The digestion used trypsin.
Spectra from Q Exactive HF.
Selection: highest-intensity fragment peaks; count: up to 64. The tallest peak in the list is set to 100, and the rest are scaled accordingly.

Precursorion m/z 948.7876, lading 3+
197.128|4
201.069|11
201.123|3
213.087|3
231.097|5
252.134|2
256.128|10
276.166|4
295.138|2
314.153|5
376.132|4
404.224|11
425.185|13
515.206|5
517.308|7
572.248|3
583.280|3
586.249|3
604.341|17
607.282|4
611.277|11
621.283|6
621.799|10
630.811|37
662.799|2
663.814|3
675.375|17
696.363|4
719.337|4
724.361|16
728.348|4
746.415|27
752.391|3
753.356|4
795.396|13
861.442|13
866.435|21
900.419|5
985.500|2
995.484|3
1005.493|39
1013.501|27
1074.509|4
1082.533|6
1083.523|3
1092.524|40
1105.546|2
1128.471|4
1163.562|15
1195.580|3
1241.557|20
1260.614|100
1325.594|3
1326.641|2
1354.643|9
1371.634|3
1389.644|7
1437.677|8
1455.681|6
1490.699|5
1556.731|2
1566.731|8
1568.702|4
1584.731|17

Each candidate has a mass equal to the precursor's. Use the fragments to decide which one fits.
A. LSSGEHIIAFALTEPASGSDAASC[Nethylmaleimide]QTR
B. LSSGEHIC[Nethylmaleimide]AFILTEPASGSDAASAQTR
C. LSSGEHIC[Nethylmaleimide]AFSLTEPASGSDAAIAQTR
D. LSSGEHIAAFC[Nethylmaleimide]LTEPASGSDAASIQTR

Best fit: D

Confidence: secure
Peaks accounted for:
ion	m/z
b2	201.12
TE-H2O internal	213.09
TE internal	231.10
PAS internal	256.13
y2	276.17
FC[Nethylmaleimide] internal	376.13
y3	404.22
PASGSD internal	515.21
y4	517.31
a6	583.28
y5	604.34
b6	611.28
b11(2+)	621.28
y13-H2O(2+)	621.80
y13(2+)	630.81
y6	675.38
a7	696.36
b13-H2O(2+)	719.34
b7	724.36
b13(2+)	728.35
y7	746.42
b8	795.40
y8	861.44
b9	866.44
b10-H2O	995.48
y10	1005.49
b10	1013.50
y11-H2O	1074.51
y11	1092.52
y12	1163.56
b11	1241.56
y13	1260.61
a12	1326.64
b12	1354.64
y14-H2O	1371.63
y14	1389.64
b13-H2O	1437.68
b13	1455.68
y15	1490.70
a14	1556.73
b14-H2O	1566.73
b14	1584.73